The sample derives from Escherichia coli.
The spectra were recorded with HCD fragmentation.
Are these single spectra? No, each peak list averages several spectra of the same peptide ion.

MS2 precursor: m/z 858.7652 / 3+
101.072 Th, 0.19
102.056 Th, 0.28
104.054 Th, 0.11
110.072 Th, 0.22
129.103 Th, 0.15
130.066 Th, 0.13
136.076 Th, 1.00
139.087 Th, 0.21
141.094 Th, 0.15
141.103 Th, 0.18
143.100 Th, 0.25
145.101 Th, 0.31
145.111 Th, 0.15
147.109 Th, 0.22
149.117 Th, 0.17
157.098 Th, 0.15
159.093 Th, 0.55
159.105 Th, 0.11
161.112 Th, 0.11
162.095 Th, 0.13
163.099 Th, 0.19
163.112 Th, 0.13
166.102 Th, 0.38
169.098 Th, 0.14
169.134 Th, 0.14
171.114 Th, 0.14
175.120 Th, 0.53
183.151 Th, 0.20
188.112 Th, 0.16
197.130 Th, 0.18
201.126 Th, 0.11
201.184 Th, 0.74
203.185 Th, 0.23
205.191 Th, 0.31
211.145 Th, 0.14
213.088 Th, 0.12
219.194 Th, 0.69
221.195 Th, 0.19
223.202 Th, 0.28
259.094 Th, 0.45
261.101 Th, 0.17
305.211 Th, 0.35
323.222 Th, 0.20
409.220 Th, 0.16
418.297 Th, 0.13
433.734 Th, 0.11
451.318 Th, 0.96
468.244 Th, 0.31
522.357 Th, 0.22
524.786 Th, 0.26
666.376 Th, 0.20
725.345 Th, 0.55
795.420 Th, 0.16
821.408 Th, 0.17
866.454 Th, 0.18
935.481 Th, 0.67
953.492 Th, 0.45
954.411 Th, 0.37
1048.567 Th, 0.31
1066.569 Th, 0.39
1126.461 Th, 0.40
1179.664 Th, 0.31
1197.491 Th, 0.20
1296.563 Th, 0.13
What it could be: {"[iTRAQ8plex]-FVDEASILVVAGDGGN[Deamidated]GC[Carbamidomethyl]VSFR": 0.99}
Mods: an iTRAQ 8-plex tag on the N-terminus, deamidation on N16 and carbamidomethylation on C18 | Elemental formula: C105[13C]7H176N29[15N]O37S | Bonds covered: 13 of 21 | From protein: GTPase ObgE/CgtA (obgE, P42641) | Position in protein: 3-24 | Residues whose order the peaks leave open: F1-D3, G12-D13, G14-N16, G17-V19, S20-F21
Fragment annotation:
  102.056 Imm-E
  175.120 y1+
  305.211 cleaved tag
  409.220 y3+
  666.376 b3+
  725.345 y6+
  795.420 b4+
  866.454 b5+
  935.481 b6-H2O+
  953.492 b6+
  954.411 y9+
  1048.567 b7-H2O+
  1066.569 b7+
  1126.461 y11+
  1179.664 b8+
  1197.491 y12+
  1296.563 y13+